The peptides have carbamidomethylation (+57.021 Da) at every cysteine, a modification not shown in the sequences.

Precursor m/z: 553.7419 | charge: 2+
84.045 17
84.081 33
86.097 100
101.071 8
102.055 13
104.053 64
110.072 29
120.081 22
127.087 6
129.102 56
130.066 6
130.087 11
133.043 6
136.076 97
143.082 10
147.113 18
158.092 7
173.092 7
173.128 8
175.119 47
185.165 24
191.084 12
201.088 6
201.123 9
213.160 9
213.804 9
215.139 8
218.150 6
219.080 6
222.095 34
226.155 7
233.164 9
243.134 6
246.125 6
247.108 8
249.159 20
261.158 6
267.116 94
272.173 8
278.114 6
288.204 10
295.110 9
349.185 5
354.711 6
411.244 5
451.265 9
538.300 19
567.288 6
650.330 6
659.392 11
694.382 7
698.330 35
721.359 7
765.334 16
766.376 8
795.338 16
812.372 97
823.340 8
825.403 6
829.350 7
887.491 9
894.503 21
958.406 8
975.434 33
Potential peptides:
1. MYNCSYLR 99%
Modified residues: only the fixed ones
Elemental formula: C47H71N13O14S2
Calculated mass: 1105.4685 Da
Matched intensity: 54%
Bond coverage: 7 of 7
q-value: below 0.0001
Observed mass: 1105.469 Da
Stretches of unproven order: none
What each peak is: y1 = 175.119, y2 = 288.204, y3 = 451.265, y4 = 538.300, y5 = 698.330, y6 = 812.372, y7 = 975.434, b2 = 295.110, y1-NH3 = 158.092, y6-NH3 = 795.338, y7-NH3 = 958.406, a2 = 267.116, int YN = 278.114, L/I immonium = 86.097, M immonium = 104.053, C(cam) immonium = 133.043, Y immonium = 136.076

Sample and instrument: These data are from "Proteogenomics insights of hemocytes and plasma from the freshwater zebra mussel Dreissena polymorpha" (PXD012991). Source organism: Dreissena polymorpha. Protease for the digest: trypsin. The instrument in this experiment was Q Exactive.